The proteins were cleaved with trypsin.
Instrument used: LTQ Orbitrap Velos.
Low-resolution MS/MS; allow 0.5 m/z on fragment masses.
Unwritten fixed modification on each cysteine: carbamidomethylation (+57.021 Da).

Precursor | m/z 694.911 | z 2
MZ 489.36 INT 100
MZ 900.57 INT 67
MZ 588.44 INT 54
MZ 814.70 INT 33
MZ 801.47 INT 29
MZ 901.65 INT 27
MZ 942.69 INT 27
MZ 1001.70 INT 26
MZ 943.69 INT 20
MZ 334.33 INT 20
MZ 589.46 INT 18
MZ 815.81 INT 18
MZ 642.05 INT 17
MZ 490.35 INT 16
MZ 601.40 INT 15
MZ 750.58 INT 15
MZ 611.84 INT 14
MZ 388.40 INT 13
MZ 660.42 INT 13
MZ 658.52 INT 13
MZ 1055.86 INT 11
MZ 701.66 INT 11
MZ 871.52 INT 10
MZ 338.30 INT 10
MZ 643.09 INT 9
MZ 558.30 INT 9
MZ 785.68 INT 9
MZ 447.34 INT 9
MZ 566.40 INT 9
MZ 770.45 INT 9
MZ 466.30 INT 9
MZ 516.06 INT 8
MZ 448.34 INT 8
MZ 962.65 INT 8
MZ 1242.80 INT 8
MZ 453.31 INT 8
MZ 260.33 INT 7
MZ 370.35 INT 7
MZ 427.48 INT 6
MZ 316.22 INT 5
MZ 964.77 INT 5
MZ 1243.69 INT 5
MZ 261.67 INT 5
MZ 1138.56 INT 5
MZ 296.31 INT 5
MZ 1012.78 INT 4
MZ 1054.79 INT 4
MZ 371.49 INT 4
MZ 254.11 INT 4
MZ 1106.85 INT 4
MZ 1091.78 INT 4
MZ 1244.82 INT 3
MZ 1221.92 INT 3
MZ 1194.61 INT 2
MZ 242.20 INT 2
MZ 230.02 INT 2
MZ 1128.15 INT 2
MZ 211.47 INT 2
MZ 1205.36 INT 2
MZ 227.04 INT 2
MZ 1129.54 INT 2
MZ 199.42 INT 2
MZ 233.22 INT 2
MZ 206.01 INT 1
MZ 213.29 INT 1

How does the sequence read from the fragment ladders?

Precursor at m/z 694.911 and 2+, hence neutral mass 1387.807 Da.

y fragments, read from the C-terminus, starting with one water and one proton (19.018):
y2 260.33: +241.31 = a gap that may be K/Q + L/I (this step gives no order)
y3 388.40: +128.07 = K/Q
y4 489.36: +100.96 = T
y5 588.44: +99.08 = V
y6 701.66: +113.22 = L/I
y7 814.70: +113.04 = L/I
y8 942.69: +127.99 = K/Q
y9 1055.86: +113.17 = L/I
How far from the last y ion to MH+? 332.95 = a gap that may be F + W, or M(+15.99) + W (this step gives no order)

b ions: N-terminus first, starting mass one proton (1.007):
b(n) 334.33: +333.32 = a gap that may be F + W, or M(+15.99) + W (this step gives no order)
b(n) 447.34: +113.01 = L/I
b(n) 801.47: +354.13 = an open gap
b(n) 900.57: +99.10 = V
b(n) 1001.70: +101.13 = T
b(n) 1242.80: +241.10 = a gap that may be K/Q + L/I (this step gives no order)
End of the b ladder to MH+ - H2O: 128.00 = K/Q

Given the precursor mass, the b ion at 1242.80 and the y ion at 260.33 break bonds that are 113.31 apart: L/I

What the steps support is [333.32]L(K/Q)LLVT(K/Q)L(K/Q); they leave the rest open. L = Leu or Ile.

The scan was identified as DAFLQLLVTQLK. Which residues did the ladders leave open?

DAF accounts for the 333.32 gap (calc. 333.132).
Its calculated mass is 1387.808 Da, and the precursor gives 1387.807.

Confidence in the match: 99%
Marked peaks: 242.20: y2-18; 260.33: y2; 316.22: b3-18; 334.33: b3; 370.35: y3-18; 388.40: y3; 447.34: b4; 489.36: y4; 490.35: y4 13C; 558.30: b5-17; 588.44: y5; 589.46: y5 13C; 701.66: y6; 801.47: b7; 814.70: y7; 815.81: y7 13C; 900.57: b8; 901.65: b8 13C; 942.69: y8; 943.69: y8 13C; 1001.70: b9; 1055.86: y9; 1242.80: b11; 1243.69: b11 13C